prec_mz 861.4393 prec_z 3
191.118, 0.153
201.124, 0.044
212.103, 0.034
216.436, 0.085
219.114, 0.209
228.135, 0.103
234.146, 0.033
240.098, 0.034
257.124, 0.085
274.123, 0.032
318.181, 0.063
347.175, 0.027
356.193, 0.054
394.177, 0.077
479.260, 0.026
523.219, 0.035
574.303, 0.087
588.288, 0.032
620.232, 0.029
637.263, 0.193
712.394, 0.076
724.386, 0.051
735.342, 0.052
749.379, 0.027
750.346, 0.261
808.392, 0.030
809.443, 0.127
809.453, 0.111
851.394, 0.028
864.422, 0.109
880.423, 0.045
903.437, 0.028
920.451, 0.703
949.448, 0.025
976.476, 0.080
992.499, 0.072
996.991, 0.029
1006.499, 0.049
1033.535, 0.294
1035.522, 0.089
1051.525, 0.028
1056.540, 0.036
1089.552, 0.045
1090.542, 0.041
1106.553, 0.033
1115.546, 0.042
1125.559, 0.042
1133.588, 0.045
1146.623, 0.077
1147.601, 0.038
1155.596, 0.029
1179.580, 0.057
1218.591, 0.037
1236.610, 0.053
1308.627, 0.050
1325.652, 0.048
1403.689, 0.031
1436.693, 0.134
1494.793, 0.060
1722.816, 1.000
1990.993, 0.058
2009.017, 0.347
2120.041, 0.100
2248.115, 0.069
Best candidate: AFVQQPGQHSVEQLLGLLNEC(cam)SK, very strong
Modified residues: carbamidomethylation on C21; Precursor error: +0.1 ppm; Share of listed intensity explained: 54%; Cleavages seen: 13 of 22; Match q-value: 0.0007; From protein: Carnitine O-palmitoyltransferase 2, mitochondrial (cpt2, Q5U3U3); Location: 527-549; Organism: Danio rerio; Observed mass: 2581.296 Da; Stretches of unproven order: A1-F2, P6-V11, G16-L17, S22-K23
Assignments: 234.146 y2+ +SK, 394.177 y3+ +C(cam), 523.219 y4+ +E, 637.263 y5+ +N, 750.346 y6+ +L, 920.451 y8+ +GL, 1033.535 y9+ +L, 1146.623 y10+ +L, 2009.017 y18+, 219.114 b2+ +AF, 318.181 b3+ +V, 574.303 b5+ +QQ, 1179.580 b11+, 1308.627 b12+ +E, 1436.693 b13+ +Q, 620.232 y5-NH3+, 1990.993 y18-H2O+, 2120.041 y19-NH3+, 2248.115 y20-NH3+, 976.476 b9-NH3+, 191.118 a2+, 228.135 internal VQ, 257.124 internal QQ, 356.193 internal VQQ

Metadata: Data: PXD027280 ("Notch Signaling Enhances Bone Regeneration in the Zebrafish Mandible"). The sample was sourced from Danio rerio. Experimental condition: material: regenerating mandible tissue. The proteins had been digested by trypsin. The measurements were made on Q Exactive HF. Processing: isotope clusters collapsed and converted to charge 1; other peaks left as measured.